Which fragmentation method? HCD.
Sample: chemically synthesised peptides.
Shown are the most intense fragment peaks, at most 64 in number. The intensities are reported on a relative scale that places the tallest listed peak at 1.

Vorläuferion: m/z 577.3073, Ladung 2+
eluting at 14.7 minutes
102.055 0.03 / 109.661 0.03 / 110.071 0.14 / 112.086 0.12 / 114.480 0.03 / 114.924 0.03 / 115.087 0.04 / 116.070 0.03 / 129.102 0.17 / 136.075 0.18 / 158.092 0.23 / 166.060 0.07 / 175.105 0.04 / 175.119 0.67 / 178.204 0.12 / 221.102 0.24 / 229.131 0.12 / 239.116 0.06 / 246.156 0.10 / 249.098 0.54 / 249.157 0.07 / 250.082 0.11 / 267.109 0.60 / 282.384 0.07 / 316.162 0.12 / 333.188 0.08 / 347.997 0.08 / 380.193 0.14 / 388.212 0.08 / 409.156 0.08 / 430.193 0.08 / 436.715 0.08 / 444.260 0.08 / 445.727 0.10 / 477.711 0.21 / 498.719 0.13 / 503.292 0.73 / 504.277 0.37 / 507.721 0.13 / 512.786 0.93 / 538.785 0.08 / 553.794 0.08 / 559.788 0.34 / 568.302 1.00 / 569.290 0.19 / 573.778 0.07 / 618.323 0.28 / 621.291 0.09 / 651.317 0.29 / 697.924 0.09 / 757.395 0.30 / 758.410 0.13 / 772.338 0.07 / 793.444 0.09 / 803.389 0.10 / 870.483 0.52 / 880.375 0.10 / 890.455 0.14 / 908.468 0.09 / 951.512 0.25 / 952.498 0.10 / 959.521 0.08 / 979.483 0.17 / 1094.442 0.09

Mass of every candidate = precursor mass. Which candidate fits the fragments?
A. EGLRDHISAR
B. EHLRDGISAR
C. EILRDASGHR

Candidate B. Tally of matched b and y ions: 6 for A, 12 for B and 3 for C.

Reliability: 99%
Peak assignments:
y1	175.119
y2	246.156
y3	333.188
y5	503.292
y6	618.323
y8++	444.260
y9++	512.786
b2	267.109
b3	380.193
b5	651.317
b8	908.468
b9	979.483
y1-NH3	158.092
y2-NH3	229.131
y3-NH3	316.162
y7-NH3	757.395
y8-NH3	870.483
y9-NH3++	504.277
b2-H2O	249.098
b8-H2O	890.455
b8-H2O++	445.727
a1	102.055
a2	239.116
prec-H2O++	568.302
imm. H	110.071
imm. R-NH3	112.086